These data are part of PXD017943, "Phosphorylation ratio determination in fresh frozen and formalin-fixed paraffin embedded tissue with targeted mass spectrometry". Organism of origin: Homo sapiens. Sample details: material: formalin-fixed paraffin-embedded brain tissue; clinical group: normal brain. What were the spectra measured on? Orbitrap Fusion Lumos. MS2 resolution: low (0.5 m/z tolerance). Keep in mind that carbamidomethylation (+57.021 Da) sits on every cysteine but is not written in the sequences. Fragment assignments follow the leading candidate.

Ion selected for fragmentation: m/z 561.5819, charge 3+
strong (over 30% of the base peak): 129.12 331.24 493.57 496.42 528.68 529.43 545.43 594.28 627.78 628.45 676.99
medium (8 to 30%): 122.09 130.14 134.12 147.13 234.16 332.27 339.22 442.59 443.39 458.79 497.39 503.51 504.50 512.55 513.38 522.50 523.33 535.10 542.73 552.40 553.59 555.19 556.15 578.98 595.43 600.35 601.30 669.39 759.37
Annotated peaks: no ion series assigned
Putative peptide: unknown
Measured neutral mass: 1681.724 Da